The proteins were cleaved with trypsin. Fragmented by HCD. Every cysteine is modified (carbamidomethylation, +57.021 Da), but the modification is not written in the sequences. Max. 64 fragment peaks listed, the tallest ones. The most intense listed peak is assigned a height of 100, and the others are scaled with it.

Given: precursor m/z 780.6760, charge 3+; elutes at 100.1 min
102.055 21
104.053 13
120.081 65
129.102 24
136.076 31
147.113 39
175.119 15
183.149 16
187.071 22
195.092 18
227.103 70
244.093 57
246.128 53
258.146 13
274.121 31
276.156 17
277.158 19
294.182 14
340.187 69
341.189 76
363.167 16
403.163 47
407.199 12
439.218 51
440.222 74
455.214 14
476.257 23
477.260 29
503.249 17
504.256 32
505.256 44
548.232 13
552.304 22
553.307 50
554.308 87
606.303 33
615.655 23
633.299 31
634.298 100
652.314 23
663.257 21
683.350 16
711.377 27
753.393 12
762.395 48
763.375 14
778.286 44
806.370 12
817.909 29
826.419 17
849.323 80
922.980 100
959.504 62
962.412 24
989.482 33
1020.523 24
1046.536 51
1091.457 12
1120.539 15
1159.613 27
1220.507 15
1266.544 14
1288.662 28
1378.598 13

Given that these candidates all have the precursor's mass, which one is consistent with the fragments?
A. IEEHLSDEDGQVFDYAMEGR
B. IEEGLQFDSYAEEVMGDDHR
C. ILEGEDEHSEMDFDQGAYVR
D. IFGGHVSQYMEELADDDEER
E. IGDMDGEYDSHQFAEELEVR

D = IFGGHVSQYMEELADDDEER. The counts of b and y ions that match are 1 for A, 1 for B, 1 for C, 12 for D and 2 for E.

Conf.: 99%
Fragment annotation: 175.119 y1+, 548.232 y4+, 663.257 y5+, 778.286 y6+, 849.323 y7+, 962.412 y8+, 1091.457 y9+, 1220.507 y10+, 826.419 b8+, 989.482 b9+, 1120.539 b10+, 1378.598 b12+, 102.055 immonium E, 104.053 immonium M, 120.081 immonium F, 136.076 immonium Y